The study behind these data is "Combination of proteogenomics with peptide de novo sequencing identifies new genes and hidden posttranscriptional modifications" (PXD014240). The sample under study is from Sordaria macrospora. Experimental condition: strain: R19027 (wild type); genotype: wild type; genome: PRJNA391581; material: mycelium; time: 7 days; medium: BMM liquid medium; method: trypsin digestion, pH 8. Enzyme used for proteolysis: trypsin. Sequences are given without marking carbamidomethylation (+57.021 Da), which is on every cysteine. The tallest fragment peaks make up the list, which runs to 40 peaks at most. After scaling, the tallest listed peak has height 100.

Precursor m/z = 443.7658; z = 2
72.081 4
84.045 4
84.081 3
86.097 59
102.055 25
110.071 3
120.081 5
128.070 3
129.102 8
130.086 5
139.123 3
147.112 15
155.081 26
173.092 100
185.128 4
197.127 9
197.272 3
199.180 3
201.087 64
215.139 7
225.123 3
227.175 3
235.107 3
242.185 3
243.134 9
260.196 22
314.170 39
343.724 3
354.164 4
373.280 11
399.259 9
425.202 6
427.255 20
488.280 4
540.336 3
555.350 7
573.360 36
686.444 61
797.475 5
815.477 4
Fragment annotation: 147.11: y1+, 260.20: y2+, 373.28: y3+, 573.36: y5+, 686.44: y6+, 343.72: y6++, 201.09: b2+, 314.17: b3+, 129.10: y1-H2O+, 130.09: y1-NH3+, 242.19: y2-H2O+, 555.35: y5-H2O+, 797.48: y7-H2O+, 425.20: b4-H2O+, 173.09: a2+, 185.13: internal-AL, 199.18: internal-LL-CO, 215.14: internal-EI-CO, 225.12: internal-EI-H2O, 227.18: internal-LL, 243.13: internal-EI, 427.26: internal-IEAL, 84.05: immonium E-H2O, 84.08: immonium K-NH3, 86.10: immonium L/I, 102.06: immonium E
Ranking:
#1 AEIEALLK | 99%
PTMs: none; Molecular formula: C40H71N9O13; Calculated mass: 885.5171 Da; Bond coverage: 5 of 7; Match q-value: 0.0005; Source protein: Dienelactone hydrolase domain-containing protein (SMACR_07986, A0A8S8ZFI1); Taxon: Sordaria macrospora; Residues whose order the peaks leave open: A1-E2, E4-A5